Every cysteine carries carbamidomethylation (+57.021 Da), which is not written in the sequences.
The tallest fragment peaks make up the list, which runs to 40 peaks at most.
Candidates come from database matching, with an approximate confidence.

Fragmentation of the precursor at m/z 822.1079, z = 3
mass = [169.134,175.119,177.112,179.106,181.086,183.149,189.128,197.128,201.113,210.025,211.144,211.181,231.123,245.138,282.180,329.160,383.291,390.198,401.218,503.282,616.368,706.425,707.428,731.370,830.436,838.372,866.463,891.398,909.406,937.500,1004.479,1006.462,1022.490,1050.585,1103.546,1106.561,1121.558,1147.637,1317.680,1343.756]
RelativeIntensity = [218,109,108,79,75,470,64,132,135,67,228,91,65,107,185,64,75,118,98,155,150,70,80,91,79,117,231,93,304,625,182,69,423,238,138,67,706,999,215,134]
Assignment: ENTQEVHAIVPVPIASYLLNEK, 0.99
PTMs: none
Calculated monoisotopic mass: 2463.3009 Da
Share of listed intensity explained: 79%
Cleavages seen: 11 of 21
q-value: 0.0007
Stretches of unproven order: E1-H7, P11-V12, S16-Y17, N20-K22
Peak assignments:
1147.637	y10
1121.558	b10
937.500	y8
183.149	internal PI-CO
1022.490	b9
909.406	b8
1050.585	y9
866.463	y7
211.144	internal PI
169.134	internal VP-CO
1317.680	b12
282.180	internal PIA
1004.479	b9-H2O
503.282	y4
616.368	y5
1103.546	b10-H2O
1343.756	y12
197.128	internal VP
390.198	y3
838.372	b7
891.398	b8-H2O

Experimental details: Proteins were proteolysed with trypsin. MS used: Q Exactive. The software merged each recognised isotope cluster into one peak at charge 1.